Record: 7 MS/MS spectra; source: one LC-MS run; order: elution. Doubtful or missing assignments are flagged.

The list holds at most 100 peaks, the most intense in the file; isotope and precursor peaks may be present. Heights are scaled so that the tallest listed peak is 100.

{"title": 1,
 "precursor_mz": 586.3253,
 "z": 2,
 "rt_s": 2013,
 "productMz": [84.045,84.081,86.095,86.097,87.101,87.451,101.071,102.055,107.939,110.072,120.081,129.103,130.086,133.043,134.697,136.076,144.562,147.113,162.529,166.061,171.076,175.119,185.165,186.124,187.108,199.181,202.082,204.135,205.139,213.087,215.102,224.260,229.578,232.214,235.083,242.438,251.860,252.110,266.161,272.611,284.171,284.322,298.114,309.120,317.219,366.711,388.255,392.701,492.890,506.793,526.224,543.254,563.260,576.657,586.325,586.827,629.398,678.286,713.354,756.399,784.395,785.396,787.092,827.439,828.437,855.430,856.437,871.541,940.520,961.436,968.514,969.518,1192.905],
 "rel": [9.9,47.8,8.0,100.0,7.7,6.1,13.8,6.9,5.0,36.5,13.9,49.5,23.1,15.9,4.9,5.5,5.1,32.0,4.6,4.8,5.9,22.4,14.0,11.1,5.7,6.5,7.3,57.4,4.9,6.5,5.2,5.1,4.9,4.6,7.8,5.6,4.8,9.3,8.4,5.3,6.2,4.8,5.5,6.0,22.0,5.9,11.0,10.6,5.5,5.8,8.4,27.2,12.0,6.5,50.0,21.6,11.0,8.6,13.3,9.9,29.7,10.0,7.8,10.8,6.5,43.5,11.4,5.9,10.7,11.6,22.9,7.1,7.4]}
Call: RAEAN(deam)GLAALGK (prob. 0.95)
Fragment assignments: y1 (147.11) | y2 (204.14) | y3 (317.22) | y4 (388.26) | y7 (629.40) | b5 (543.25) | b7 (713.35) | b8 (784.40) | b8++ (392.70) | b9 (855.43) | b10 (968.51) | y1-H2O (129.10) | y1-NH3 (130.09) | y2-H2O (186.12) | y2-NH3 (187.11) | b5-NH3 (526.22) | a8 (756.40) | a9 (827.44) | a10 (940.52) | parent++ (586.33) | immonium E-H2O (84.05) | immonium K-NH3 (84.08) | immonium L/I (86.10) | immonium E (102.06) | immonium L/I 13C (87.10) | y2 13C (205.14) | parent++ 13C (586.83) | b8 13C (785.40) | a9 13C (828.44) | b9 13C (856.44) | b10 13C (969.52)

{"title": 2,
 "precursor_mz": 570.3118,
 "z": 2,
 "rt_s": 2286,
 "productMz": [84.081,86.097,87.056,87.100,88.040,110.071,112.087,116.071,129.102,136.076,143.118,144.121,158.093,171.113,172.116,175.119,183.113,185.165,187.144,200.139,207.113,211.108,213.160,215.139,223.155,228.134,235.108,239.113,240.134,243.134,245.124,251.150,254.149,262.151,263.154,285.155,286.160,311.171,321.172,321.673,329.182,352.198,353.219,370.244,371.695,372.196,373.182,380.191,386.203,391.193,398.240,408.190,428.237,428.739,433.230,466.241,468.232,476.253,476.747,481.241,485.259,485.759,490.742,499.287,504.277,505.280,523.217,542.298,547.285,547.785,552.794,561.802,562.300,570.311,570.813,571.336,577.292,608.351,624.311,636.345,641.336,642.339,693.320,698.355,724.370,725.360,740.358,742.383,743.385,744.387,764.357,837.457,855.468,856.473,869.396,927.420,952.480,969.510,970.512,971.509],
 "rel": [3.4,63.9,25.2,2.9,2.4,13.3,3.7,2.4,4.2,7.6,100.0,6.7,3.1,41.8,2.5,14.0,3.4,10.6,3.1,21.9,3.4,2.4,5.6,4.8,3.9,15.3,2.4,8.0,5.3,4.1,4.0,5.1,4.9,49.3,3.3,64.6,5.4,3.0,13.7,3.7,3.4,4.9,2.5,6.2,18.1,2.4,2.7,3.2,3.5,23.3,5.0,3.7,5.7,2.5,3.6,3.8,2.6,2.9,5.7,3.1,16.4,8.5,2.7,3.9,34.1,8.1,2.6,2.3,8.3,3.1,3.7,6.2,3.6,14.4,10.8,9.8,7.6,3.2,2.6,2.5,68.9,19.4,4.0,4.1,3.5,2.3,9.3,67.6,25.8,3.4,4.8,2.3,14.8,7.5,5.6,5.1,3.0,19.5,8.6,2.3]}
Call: GINLTHIESR (prob. 0.99)
Fragment assignments: y1 (175.12) | y2 (262.15) | y3 (391.19) | y4 (504.28) | y5 (641.34) | y5++ (321.17) | y6 (742.38) | y6++ (371.70) | y7 (855.47) | y7++ (428.24) | y8 (969.51) | y8++ (485.26) | b2 (171.11) | b3 (285.16) | b4 (398.24) | b5 (499.29) | b6 (636.35) | y1-NH3 (158.09) | y2-NH3 (245.12) | y3-H2O (373.18) | y5-NH3 (624.31) | y6-H2O (724.37) | y6-NH3 (725.36) | y7-H2O (837.46) | y8-NH3 (952.48) | y8-H2O++ (476.25) | y8-NH3++ (476.75) | a2 (143.12) | a4 (370.24) | a6 (608.35) | parent-NH3++ (561.80) | parent++ (570.31) | int. LT-CO (187.14) | int. IN-CO (200.14) | int. LT (215.14) | int. HI-CO (223.16) | int. IN (228.13) | int. TH (239.11) | int. IE (243.13) | int. HI (251.15) | int. NLT-H2O (311.17) | int. NLT (329.18) | int. LTH (352.20) | int. HIE (380.19) | int. NLTH (466.24) | int. THIE (481.24) | immonium L/I (86.10) | immonium N (87.06) | immonium H (110.07) | immonium R-NH3 (112.09) | immonium L/I 13C (87.10) | a2 13C (144.12) | b2 13C (172.12) | y2 13C (263.15) | b3 13C (286.16) | y5++ 13C (321.67) | y6++ 13C (372.20) | y7++ 13C (428.74) | y8++ 13C (485.76) | y4 13C (505.28) | parent-NH3++ 13C (562.30) | parent++ 13C (570.81) | y5 13C (642.34) | y6 13C (743.39) | y6 13C2 (744.39) | y7 13C (856.47) | y8 13C (970.51) | y8 13C2 (971.51)

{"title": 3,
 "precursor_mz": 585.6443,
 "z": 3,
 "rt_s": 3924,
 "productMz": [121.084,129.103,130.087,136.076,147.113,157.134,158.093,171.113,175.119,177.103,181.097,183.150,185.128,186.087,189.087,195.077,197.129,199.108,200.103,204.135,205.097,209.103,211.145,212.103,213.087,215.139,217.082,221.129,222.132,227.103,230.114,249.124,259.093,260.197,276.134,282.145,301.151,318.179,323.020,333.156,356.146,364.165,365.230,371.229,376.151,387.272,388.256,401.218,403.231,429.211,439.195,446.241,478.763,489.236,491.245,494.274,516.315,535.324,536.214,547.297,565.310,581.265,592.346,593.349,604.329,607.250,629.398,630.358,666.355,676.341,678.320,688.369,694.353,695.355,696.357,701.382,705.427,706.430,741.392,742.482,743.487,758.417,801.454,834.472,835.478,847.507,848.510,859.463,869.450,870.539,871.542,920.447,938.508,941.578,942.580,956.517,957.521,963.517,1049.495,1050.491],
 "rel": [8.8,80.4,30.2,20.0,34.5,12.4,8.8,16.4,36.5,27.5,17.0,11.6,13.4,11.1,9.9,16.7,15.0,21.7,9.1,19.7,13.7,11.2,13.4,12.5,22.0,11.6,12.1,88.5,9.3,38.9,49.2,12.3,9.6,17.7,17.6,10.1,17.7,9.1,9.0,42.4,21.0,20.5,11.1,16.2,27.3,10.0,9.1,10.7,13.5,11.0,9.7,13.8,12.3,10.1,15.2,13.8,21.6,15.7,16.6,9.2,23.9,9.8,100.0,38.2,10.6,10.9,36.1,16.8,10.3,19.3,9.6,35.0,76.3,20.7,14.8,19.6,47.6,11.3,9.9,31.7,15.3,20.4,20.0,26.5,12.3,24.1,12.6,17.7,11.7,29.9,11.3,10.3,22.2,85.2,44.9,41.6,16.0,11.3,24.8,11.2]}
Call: LAAHTAEPEEIGFQIK selected as M+1 (prob. 0.99)
Fragment assignments: y1 (147.11) | y2 (260.20) | y3 (388.26) | y4 (535.32) | y5 (592.35) | y6 (705.43) | y7 (834.47) | y8 (963.52) | b2 (185.13) | b5 (494.27) | b6 (565.31) | b7 (694.35) | b9 (920.45) | b10 (1049.50) | y1-H2O (129.10) | y1-NH3 (130.09) | y3-NH3 (371.23) | b6-H2O (547.30) | b7-H2O (676.34) | a2 (157.13) | a7 (666.36) | int. IGF (318.18) | int. GFQ (333.16) | int. EPE (356.15) | int. HTAE (439.20) | int. IGFQ (446.24) | y5 13C (593.35) | b7 13C (695.36) | b7 13C2 (696.36) | y6 13C (706.43) | y7 13C (835.48) | b10 13C (1050.49)

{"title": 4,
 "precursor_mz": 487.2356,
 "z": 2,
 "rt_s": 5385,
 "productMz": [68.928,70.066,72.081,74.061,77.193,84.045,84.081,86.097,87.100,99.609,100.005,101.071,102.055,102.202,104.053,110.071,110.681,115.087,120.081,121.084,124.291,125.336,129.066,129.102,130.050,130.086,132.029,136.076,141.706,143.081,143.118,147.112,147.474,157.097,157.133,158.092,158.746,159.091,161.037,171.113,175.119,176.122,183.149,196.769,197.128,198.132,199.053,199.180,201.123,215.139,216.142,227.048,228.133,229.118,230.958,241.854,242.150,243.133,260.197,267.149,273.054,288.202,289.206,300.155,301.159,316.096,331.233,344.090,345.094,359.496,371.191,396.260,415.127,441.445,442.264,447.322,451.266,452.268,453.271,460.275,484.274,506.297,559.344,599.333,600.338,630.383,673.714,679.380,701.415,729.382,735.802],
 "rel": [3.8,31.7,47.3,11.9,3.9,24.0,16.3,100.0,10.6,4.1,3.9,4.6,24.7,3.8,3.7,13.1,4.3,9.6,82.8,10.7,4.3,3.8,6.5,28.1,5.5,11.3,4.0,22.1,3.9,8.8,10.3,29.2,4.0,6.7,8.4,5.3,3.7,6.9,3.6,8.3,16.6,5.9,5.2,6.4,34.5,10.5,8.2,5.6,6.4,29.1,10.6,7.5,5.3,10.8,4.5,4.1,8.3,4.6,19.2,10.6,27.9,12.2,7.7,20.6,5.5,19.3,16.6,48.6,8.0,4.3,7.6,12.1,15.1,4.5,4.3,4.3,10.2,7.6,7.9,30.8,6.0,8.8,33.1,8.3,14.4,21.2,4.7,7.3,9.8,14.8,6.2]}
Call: C(pyrocam)EAAVEALK (prob. 0.75)
Fragment assignments: y1 (147.11) | y2 (260.20) | y3 (331.23) | y4 (460.28) | y5 (559.34) | y6 (630.38) | y7 (701.42) | b2 (273.05) | b3 (344.09) | b4 (415.13) | y1-H2O (129.10) | y1-NH3 (130.09) | y4-H2O (442.26) | a3 (316.10) | int. AAV (242.15) | int. AVE (300.16) | int. EAAV (371.19) | immonium V (72.08) | immonium E-H2O (84.05) | immonium K-NH3 (84.08) | immonium L/I (86.10) | immonium E (102.06) | immonium L/I 13C (87.10) | int. AVE 13C (301.16) | b3 13C (345.09)

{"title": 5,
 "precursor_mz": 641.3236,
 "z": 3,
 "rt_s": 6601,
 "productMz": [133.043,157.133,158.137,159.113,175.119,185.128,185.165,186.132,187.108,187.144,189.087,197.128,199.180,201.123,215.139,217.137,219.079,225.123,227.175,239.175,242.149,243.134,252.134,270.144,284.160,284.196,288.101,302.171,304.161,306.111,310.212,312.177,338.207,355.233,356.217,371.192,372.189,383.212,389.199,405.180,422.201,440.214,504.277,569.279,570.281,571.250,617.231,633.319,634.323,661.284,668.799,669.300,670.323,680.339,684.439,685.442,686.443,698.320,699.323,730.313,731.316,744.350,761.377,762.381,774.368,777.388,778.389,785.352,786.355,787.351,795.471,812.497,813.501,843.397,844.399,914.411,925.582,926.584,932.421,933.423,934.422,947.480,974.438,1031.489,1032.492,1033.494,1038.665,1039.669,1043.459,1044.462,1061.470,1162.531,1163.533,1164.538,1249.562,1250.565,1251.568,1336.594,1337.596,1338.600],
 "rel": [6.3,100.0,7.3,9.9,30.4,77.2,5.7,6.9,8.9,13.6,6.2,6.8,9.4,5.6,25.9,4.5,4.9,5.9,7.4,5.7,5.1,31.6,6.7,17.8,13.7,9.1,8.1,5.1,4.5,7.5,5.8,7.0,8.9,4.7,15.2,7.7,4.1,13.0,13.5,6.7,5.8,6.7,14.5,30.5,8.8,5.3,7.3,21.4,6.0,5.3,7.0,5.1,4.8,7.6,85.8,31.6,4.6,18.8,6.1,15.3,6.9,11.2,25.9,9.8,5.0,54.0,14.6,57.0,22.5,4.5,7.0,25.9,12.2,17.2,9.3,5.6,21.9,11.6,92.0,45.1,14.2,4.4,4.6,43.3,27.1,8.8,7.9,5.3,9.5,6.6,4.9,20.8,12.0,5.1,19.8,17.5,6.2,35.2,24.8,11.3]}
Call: ALVSTISSMVFSEGEAHR selected as M+1 (prob. 0.99)
Fragment assignments: y1 (175.12) | y2 (312.18) | y3 (383.21) | y5 (569.28) | y6 (698.32) | y7 (785.35) | y8 (932.42) | y9 (1031.49) | y10 (1162.53) | y11 (1249.56) | y12 (1336.59) | y12++ (668.80) | b2 (185.13) | b3 (284.20) | y8-H2O (914.41) | a2 (157.13) | int. VS-CO (159.11) | int. VS (187.11) | int. TI-CO (187.14) | int. ST (189.09) | int. TI-H2O (197.13) | int. IS (201.12) | int. TI (215.14) | int. SM (219.08) | int. STI-H2O (284.16) | int. SSM-H2O (288.10) | int. STI (302.17) | int. SSM (306.11) | int. SSMV (405.18) | a2 13C (158.14) | b2 13C (186.13) | y5 13C (570.28) | y12++ 13C (669.30) | y6 13C (699.32) | y7 13C (786.36) | y8 13C (933.42) | y8 13C2 (934.42) | y9 13C (1032.49) | y9 13C2 (1033.49) | y10 13C (1163.53) | y10 13C2 (1164.54) | y11 13C (1250.57) | y11 13C2 (1251.57) | y12 13C (1337.60) | y12 13C2 (1338.60)

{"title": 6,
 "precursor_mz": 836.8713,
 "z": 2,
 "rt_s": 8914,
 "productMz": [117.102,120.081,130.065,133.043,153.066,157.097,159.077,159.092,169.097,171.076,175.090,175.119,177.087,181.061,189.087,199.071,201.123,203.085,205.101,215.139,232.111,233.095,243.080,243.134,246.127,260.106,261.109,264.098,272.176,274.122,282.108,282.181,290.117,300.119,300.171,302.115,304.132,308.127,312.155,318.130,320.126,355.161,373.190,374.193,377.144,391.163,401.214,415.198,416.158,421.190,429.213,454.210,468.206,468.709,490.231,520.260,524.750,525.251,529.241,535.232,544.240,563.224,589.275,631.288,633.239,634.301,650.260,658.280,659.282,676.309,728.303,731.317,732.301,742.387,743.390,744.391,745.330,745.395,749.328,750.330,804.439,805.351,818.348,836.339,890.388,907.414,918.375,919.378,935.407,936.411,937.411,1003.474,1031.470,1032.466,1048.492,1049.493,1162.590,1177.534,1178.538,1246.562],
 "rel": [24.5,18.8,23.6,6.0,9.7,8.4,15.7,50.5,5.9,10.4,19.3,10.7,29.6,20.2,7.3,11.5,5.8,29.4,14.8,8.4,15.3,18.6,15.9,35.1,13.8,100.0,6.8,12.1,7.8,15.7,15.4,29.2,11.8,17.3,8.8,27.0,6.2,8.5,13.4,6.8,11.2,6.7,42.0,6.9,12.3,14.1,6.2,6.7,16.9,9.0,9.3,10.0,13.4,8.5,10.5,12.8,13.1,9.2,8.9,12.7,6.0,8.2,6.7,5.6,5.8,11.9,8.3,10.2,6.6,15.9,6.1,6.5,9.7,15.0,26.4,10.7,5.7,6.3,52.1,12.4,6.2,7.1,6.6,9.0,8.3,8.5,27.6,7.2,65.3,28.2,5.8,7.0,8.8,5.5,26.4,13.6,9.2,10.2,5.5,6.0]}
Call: VC(cam)IFNDWLESTMAS (prob. 0.99)
Fragment assignments: y2 (177.09) | y3 (308.13) | b2 (260.11) | b3 (373.19) | b4 (520.26) | b5 (634.30) | b6 (749.33) | b7 (935.41) | b8 (1048.49) | b9 (1177.53) | y2-H2O (159.08) | y3-H2O (290.12) | y4-H2O (391.16) | b6-H2O (731.32) | b6-NH3 (732.30) | b7-NH3 (918.38) | b8-NH3 (1031.47) | b10-H2O (1246.56) | a2 (232.11) | a7 (907.41) | int. EST-H2O (300.12) | int. STM-H2O (302.12) | int. TMA (304.13) | int. EST (318.13) | int. STM (320.13) | int. FND (377.14) | int. DWL (415.20) | int. NDW (416.16) | int. C(cam)IF (421.19) | int. WLE (429.21) | int. IFND (490.23) | int. NDWL (529.24) | int. C(cam)IFN (535.23) | int. DWLE (544.24) | int. FNDW (563.22) | immonium F (120.08) | immonium C(cam) (133.04) | immonium W (159.09) | b2 13C (261.11) | b3 13C (374.19) | b6 13C (750.33) | b7-NH3 13C (919.38) | b7 13C (936.41) | b7 13C2 (937.41) | b8-NH3 13C (1032.47) | b8 13C (1049.49) | b9 13C (1178.54)

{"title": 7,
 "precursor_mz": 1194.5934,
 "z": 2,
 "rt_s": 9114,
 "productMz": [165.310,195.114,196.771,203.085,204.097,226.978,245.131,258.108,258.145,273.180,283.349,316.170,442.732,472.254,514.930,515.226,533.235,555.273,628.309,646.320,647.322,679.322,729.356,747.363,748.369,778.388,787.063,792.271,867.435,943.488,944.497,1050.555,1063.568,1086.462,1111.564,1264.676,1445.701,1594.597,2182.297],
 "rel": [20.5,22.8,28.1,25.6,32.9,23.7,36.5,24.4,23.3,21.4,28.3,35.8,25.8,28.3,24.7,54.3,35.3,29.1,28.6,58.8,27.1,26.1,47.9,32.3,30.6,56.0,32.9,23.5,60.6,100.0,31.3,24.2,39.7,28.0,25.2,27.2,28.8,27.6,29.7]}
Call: EQAGFITPVPGGVGPMTVAMLMAN (prob. 0.90)
Fragment assignments: y2 (204.10) | y15 (1445.70) | b2 (258.11) | b5 (533.24) | b6 (646.32) | b7 (747.36) | b9 (943.49) | b5-H2O (515.23) | b6-H2O (628.31) | b7-H2O (729.36) | int. AML (316.17) | b6 13C (647.32) | b7 13C (748.37) | b9 13C (944.50)

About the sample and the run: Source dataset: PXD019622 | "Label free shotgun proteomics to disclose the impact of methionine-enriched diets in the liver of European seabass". The sample was taken from Dicentrarchus labrax. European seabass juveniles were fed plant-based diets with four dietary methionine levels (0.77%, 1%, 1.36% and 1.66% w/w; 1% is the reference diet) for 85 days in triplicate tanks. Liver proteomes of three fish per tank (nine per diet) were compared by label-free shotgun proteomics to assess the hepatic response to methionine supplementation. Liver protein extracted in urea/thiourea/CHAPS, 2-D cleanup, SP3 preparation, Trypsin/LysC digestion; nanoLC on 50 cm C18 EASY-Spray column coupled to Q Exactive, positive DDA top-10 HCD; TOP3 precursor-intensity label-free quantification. Sample conditions: material: liver; time: 85 days of feeding. Enzyme: trypsin. The experiment used Q Exactive as its mass spectrometer.